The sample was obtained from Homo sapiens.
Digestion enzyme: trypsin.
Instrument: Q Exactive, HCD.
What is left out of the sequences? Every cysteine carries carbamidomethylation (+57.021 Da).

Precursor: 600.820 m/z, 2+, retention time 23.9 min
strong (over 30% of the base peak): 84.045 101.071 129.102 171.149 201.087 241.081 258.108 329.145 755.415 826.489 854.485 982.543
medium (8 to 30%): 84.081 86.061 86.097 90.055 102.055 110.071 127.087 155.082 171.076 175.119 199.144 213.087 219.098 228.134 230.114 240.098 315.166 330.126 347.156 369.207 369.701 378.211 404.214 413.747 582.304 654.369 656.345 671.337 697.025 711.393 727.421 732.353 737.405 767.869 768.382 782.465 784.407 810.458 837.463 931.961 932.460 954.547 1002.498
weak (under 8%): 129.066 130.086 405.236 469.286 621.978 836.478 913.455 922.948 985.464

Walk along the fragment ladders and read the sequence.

The precursor, m/z 600.820 with charge state 2+, has neutral mass 1199.625 Da.

The y ions, taken from the C-terminus, build up from water plus a proton (19.018):
y1 90.055: +71.037 = A
y2 219.098: +129.043 = E
y3 347.156: +128.058 = Q
y(n) 732.353: +385.197 = an open gap
y(n) 1002.498: +270.145 = possibly N + R
Taking the last y ion from MH+ leaves 198.13 = possibly V + V

b series, read from the N-terminus, starting from a proton (1.007):
b2 199.144: +198.137 = possibly V + V
b4 469.286: +270.142 = possibly N + R
b6 654.369: +185.083 = possibly A + N, or G + Q
b7 755.415: +101.046 = T
b8 854.485: +99.070 = V
b9 982.543: +128.058 = Q
Spacing between the final b ion and MH+ minus water: 200.08 = possibly A + E

Putting the steps together: (198.137 Da)(270.142 Da)(185.083 Da)TVQEA. This is not a full sequence.

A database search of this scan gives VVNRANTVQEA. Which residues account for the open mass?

198.137 = VV (calculated 198.137)
270.142 = NR (calculated 270.144)
185.083 = AN (calculated 185.080)
Its calculated mass is 1199.626 Da, and the precursor gives 1199.625.

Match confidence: confident
Peak labels:
- y1, 90.055
- y2, 219.098
- y3, 347.156
- y7, 732.353
- y9, 1002.498
- b2, 199.144
- b4, 469.286
- b6, 654.369
- b7, 755.415
- b7++, 378.211
- b8, 854.485
- b9, 982.543
- y2-H2O, 201.087
- y3-H2O, 329.145
- y3-NH3, 330.126
- y9-NH3, 985.464
- b7-H2O, 737.405
- b7-H2O++, 369.207
- b7-NH3++, 369.701
- b8-H2O, 836.478
- b8-NH3, 837.463
- a2, 171.149
- a7, 727.421
- a8, 826.489
- a9, 954.547
- internal VQ, 228.134
- internal QE-CO, 230.114
- internal QE-H2O, 240.098
- internal QE, 258.108
- internal NTV, 315.166
- immonium E-H2O, 84.045
- immonium Q, 101.071
- immonium E, 102.055